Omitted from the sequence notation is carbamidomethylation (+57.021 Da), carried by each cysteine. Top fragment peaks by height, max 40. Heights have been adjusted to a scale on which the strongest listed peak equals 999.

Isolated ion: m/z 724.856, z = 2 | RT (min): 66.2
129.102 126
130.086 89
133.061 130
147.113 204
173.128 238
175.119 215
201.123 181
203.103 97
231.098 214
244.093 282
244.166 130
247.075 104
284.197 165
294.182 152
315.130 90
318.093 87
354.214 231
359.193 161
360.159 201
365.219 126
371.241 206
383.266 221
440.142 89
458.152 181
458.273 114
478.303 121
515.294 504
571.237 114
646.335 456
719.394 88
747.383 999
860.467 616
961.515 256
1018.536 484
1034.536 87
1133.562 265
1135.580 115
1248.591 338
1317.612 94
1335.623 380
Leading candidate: ISDDGTLTMGSPVR
How sure: very strong, 99%
Alternatives: none close
Modifications: none
Intensity explained: 65%
Bond coverage: 12 of 13
Source protein: FAD:protein FMN transferase (HMPREF0397_1843, D5RF58)
Position in protein: 160-173
Protein's organism: Fusobacterium nucleatum
Neutral mass: 1447.697 Da
Annotated peaks:
129.102 126 ?
130.086 89 ?
133.061 130 ?
147.113 204 ?
173.128 238 a2
175.119 215 y1
201.123 181 b2
203.103 97 ?
231.098 214 ?
244.093 282 ?
244.166 130 ?
247.075 104 ?
284.197 165 ?
294.182 152 ?
315.130 90 ?
318.093 87 int(SDD)
354.214 231 y3-NH3
359.193 161 ?
360.159 201 ?
365.219 126 ?
371.241 206 y3
383.266 221 ?
440.142 89 ?
458.152 181 ?
458.273 114 y4
478.303 121 ?
515.294 504 y5
571.237 114 b6-H2O
646.335 456 y6
719.394 88 ?
747.383 999 y7
860.467 616 y8
961.515 256 y9
1018.536 484 y10
1034.536 87 ?
1133.562 265 y11
1135.580 115 ?
1248.591 338 y12
1317.612 94 y13-H2O
1335.623 380 y13
Further peaks fit a co-eluting peptide: DQATSDLATEASLK, charge 2, m/z 725.36; its peaks: 147.11 [y1], 244.09 [b2], 315.13 [b3], 719.39 [y7], 1034.54 [y10], 1135.58 [y11]

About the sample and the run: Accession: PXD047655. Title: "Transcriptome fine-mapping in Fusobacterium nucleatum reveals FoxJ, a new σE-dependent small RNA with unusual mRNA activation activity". Source organism: Fusobacterium nucleatum subsp. nucleatum ATCC 23726. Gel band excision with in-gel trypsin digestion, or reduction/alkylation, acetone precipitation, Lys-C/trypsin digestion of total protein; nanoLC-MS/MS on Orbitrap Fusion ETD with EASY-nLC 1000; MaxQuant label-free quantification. Recorded for this sample: strain: ATCC 23726; material: cells; genome: NZ_CP028109.1. Peptides were produced with trypsin as the protease. Mass spectrometer: Orbitrap Fusion. Fragmentation method: HCD.